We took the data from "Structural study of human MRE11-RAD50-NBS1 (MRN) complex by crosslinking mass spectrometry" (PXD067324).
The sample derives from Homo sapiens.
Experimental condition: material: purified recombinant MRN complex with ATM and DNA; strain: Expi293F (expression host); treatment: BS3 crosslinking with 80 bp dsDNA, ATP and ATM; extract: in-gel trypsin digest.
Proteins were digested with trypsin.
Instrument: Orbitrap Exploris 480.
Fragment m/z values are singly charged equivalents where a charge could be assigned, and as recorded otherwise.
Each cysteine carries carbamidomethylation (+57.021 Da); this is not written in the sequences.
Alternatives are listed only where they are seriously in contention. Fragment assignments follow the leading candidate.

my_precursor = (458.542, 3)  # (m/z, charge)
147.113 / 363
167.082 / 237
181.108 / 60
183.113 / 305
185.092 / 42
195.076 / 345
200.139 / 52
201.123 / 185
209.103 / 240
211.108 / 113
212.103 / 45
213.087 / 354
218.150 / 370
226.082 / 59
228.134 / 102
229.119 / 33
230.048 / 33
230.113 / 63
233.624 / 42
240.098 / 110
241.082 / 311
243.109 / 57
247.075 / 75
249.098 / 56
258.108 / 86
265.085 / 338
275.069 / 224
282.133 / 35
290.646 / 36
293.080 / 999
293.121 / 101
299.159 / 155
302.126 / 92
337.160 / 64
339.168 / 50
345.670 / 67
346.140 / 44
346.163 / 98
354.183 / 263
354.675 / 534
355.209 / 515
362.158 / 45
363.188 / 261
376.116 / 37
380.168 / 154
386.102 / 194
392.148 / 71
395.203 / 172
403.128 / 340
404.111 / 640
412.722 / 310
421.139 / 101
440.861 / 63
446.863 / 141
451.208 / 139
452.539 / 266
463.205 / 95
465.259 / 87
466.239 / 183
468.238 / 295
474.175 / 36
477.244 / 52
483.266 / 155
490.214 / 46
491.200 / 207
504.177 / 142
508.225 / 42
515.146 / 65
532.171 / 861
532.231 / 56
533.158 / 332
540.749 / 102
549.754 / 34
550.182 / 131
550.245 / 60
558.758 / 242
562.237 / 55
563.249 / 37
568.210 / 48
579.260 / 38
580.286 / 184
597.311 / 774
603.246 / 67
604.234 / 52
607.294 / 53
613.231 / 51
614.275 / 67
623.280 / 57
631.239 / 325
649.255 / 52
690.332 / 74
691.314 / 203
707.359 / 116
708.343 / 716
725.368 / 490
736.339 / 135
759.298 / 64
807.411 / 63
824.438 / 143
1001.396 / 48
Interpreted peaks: 147.113 is y1 | 218.150 is y2 | 355.209 is y3 | 483.266 is y4 | 597.311 is y5 | 299.159 is y5^2+ | 725.368 is y6 | 363.188 is y6^2+ | 824.438 is y7 | 412.722 is y7^2+ | 477.244 is y8^2+ | 558.758 is y9^2+ | 623.280 is y10^2+ | 258.108 is b2 | 421.139 is b3 | 550.182 is b4 | 649.255 is b5 | 200.139 is y2-H2O | 201.123 is y2-NH3 | 465.259 is y4-H2O | 466.239 is y4-NH3 | 233.624 is y4-NH3^2+ | 580.286 is y5-NH3 | 290.646 is y5-NH3^2+ | 708.343 is y6-NH3 | 354.675 is y6-NH3^2+ | 807.411 is y7-NH3 | 468.238 is y8-H2O^2+ | 549.754 is y9-H2O^2+ | 550.245 is y9-NH3^2+ | 614.275 is y10-H2O^2+ | 240.098 is b2-H2O | 241.082 is b2-NH3 | 403.128 is b3-H2O | 404.111 is b3-NH3 | 532.171 is b4-H2O | 533.158 is b4-NH3 | 631.239 is b5-H2O | 759.298 is b6-H2O | 1001.396 is b8-H2O | 230.113 is a2 | 452.539 is p-H2O^3+ | 181.108 is internal HA-CO | 209.103 is internal HA | 211.108 is internal EV-H2O | 228.134 is internal VQ | 229.119 is internal EV | 243.109 is internal QN | 265.085 is internal EM[+31.9898]-CO | 275.069 is internal EM[+31.9898]-H2O | 293.080 is internal EM[+31.9898] | 337.160 is internal QHA | 380.168 is internal NQH | 392.148 is internal M[+31.9898]EV | 451.208 is internal NQHA | 508.225 is internal QNQH
Best hit: QEM[+31.9898]EVQNQHAK
Match confidence: fairly high
Mods: dioxidation on M3
Formula: C54H88N18O22S
Monoisotopic mass: 1372.6041 Da
Source protein: Nibrin (NBN, O60934)
Location: 725-735
Protein's organism: Homo sapiens
Observed mass: 1372.604 Da